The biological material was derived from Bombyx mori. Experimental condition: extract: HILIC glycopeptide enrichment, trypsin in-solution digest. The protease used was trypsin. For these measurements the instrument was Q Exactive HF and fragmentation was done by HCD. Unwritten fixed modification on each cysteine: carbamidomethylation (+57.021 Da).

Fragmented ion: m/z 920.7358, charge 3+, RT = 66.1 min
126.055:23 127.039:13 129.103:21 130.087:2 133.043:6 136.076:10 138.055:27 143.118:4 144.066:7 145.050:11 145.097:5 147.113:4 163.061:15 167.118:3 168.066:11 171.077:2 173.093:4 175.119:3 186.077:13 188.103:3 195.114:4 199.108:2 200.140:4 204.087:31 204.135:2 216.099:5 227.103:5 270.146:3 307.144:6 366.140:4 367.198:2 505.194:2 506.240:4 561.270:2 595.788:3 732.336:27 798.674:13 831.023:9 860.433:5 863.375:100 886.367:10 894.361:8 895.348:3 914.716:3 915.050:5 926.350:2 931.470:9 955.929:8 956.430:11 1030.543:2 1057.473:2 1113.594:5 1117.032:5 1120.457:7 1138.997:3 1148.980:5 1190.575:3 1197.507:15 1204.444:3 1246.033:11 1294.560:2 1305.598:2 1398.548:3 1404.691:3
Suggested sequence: TAPPPPGQCCPEYDCVAKPEAQCK
ID confidence: 99%
Modified residues: only the fixed ones | Precursor error: +1.6 ppm | Cleavages seen: 13 of 23 | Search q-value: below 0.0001 | Protein: Hemocytin (P98092) | Protein positions: 2339-2362 | Measured neutral mass: 2759.186 Da | Residues the ladder does not order: T1-A2, P6-Y13, P19-E20, A21-Q22
Fragment assignments: 863.375 = y22+++, 732.336 = y6+, 129.103 = y1-H2O+, 1197.507 = y20++, 1246.033 = y21++, 136.076 = immonium Y, 931.470 = y8+, 831.023 = y21+++, 133.043 = immonium C(cam), 307.144 = y2+, 860.433 = y7+, 1148.980 = y19++, 145.097 = a2+, 147.113 = y1+, 506.240 = y4+, 173.093 = b2+, 595.788 = y10++, 270.146 = b3+, 1190.575 = y10+, 130.087 = y1-NH3+, 505.194 = internal-PEYD, 1305.598 = y11+, 1294.560 = y22++, 1030.543 = y9+, 367.198 = b4+